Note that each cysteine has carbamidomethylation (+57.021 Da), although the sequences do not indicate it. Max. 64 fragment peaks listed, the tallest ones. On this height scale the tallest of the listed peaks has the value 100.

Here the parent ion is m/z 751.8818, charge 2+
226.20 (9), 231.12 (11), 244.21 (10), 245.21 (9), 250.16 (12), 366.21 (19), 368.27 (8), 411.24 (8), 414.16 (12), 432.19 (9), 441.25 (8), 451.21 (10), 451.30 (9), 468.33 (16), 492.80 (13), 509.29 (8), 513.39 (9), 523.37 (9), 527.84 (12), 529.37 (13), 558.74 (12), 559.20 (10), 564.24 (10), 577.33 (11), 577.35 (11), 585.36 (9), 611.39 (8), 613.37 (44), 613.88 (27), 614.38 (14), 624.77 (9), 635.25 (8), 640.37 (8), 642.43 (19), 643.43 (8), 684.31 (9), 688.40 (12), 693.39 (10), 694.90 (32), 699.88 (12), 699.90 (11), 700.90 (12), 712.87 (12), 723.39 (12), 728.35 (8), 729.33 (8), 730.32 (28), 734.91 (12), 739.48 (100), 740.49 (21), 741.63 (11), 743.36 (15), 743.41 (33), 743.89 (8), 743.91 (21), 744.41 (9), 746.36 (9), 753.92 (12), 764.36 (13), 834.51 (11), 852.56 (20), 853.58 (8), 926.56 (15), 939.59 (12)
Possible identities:
1. NYGDNSLPERIPK | 99%
Modified residues: none | Formula: C65H103N19O22 | Calculated mass: 1501.7525 Da | Precursor mass error: -2.3 ppm | Matched intensity: 38% | Bond coverage: 8 of 12 | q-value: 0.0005 | Protein match: Calcium-transporting ATPase 2 (PMC1, P38929) | Residues: 90-102 | Neutral mass: 1501.749 Da
Ions assigned: 739.48 = y6, 613.37 = y11(2+), 694.90 = y12(2+), 740.49 = y6 M+1, 852.56 = y7, 642.43 = y5, 764.36 = b7, 250.16 = a2, 939.59 = y8, 244.21 = y2, 564.24 = b5, 226.20 = y2-H2O, 432.19 = b4-H2O, 746.36 = b7-H2O, 513.39 = y4, 643.43 = y5 M+1, 853.58 = y7 M+1

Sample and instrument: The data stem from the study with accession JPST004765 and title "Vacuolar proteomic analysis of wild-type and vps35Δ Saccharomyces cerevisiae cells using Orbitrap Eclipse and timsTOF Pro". The biological source of the sample is Saccharomyces cerevisiae. The sample: strain: BY4741; material: isolated vacuoles; genotype: wild type; time: stationary phase. Protein cleavage by trypsin. MS2 resolution: low (0.5 m/z tolerance).